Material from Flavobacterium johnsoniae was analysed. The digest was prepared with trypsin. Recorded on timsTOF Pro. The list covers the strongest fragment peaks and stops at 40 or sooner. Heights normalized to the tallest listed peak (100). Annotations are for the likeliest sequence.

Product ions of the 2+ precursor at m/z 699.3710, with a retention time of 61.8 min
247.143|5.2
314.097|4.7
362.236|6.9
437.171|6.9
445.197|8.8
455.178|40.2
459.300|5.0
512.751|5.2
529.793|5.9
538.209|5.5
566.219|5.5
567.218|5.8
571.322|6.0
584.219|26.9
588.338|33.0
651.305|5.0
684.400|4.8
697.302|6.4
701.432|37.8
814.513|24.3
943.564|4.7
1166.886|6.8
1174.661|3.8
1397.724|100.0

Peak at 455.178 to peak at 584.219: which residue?
The difference is 129.041, which corresponds to glutamate (E), residue mass 129.043.

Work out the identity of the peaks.
1397.724,prec
455.178,b4
701.432,y6
588.338,y5
584.219,b5
814.513,y7
437.171,b4-H2O
697.302,b6
571.322,y5-NH3
529.793,y9(2+)
566.219,b5-H2O
459.300,y4
684.400,y6-NH3
943.564,y8

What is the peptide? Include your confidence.
[-17.0265]-QIDDEIIEVGKR (confidence 0.99)